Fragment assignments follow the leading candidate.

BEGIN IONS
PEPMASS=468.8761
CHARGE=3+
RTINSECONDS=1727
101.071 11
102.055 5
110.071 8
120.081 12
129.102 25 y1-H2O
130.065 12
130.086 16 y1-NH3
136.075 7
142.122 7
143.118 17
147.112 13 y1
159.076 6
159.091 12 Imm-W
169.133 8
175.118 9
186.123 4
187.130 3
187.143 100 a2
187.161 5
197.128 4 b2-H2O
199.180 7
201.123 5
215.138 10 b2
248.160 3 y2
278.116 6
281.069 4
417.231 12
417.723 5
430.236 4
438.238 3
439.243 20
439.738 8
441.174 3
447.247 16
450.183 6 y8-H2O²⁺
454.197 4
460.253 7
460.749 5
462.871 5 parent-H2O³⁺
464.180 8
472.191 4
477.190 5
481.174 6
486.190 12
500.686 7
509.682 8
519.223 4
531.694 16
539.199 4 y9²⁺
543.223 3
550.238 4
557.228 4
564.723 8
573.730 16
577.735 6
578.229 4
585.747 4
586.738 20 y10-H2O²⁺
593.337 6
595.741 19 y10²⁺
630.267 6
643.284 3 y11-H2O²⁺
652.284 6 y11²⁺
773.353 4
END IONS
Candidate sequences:
1) TIIC(cam)TASGEWTK, carrying a calcium ion in place of two protons (+37.947 Da) at an undetermined site (uncertain, 40%)
Measured neutral mass: 1403.606 Da

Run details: This sample is of Salmo salar origin. Sample details: material: blood serum. Proteolysis was carried out with trypsin. MS instrument: Q Exactive | fragmentation: HCD.